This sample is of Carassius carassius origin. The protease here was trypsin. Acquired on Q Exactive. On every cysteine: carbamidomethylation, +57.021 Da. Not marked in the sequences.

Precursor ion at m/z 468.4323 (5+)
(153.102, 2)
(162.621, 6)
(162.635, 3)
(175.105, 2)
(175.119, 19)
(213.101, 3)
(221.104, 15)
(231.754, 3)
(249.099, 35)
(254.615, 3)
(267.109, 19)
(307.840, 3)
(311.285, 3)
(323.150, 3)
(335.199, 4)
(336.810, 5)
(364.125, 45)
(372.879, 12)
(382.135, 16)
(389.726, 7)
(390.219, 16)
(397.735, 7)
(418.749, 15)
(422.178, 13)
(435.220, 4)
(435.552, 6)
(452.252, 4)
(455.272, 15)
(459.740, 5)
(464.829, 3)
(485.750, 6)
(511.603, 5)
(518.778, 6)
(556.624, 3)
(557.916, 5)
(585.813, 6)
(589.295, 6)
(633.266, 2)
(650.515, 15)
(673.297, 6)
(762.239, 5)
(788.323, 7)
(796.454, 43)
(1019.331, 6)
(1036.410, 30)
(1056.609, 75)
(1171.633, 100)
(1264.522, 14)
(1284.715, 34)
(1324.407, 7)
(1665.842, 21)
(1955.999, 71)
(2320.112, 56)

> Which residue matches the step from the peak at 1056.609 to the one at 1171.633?
Gap: 115.024 | Match: aspartate (D) | Residue mass: 115.027

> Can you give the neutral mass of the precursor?
2337.125 Da, the result of (m/z minus 1.00728) times 5.

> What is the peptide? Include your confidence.
EHDYKDEHLDFIQSHIRR (prob. 0.99)

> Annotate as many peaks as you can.
y1 at 175.119 | b2-H2O at 249.099 | b2 at 267.109 | b3-H2O at 364.125 | b3 at 382.135 | y6-H2O++ at 389.726 | y6-NH3++ at 390.219 | y7++ at 455.272 | p-H2O^5 at 464.829 | b5 at 673.297 | b6 at 788.323 | y6 at 796.454 | b8-H2O at 1036.410 | y8 at 1056.609 | y9 at 1171.633 | b10-H2O at 1264.522 | y10 at 1284.715 | y13 at 1665.842